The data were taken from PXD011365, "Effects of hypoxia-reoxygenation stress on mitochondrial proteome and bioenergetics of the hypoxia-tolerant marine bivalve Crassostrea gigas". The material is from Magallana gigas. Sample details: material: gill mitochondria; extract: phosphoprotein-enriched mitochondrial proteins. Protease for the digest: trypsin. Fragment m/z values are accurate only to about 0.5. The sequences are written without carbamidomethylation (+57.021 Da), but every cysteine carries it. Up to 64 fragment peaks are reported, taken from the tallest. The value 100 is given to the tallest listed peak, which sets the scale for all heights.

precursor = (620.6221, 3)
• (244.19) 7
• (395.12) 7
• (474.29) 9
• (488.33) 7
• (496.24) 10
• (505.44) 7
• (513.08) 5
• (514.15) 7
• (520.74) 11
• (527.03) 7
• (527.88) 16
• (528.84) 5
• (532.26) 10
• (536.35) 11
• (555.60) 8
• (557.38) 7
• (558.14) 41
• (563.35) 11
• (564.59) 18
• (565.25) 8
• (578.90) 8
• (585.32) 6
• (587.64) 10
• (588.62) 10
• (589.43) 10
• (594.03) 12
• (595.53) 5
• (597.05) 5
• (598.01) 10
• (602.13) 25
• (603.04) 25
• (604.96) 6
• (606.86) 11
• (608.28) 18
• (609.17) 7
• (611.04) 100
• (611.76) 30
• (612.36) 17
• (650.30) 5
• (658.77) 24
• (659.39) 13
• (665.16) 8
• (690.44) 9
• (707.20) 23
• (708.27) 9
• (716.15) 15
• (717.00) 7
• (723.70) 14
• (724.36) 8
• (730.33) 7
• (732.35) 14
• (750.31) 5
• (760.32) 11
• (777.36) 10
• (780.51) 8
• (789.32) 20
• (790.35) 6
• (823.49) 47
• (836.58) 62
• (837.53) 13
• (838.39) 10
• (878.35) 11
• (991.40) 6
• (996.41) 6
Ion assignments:
732.35	y_7
789.32	y_8 +G
395.12	y_8 2+
488.33	y_9 2+ +W
823.49	y_15 2+
536.35	b_9 2+
244.19	y_2-H2O
790.35	y_8 iso1
Rank 1: TITRPNDSWGPNDGSDK
Conf.: very likely, 90%
Formula: C77H118N24O30; Monoisotopic mass: 1858.8446 Da; Error: -0.1 ppm; Matched intensity: 13%; Cleavages seen: 4 of 16; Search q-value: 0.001; Order not fixed by the main ion series: T1-I2, T3-S8, P11-K17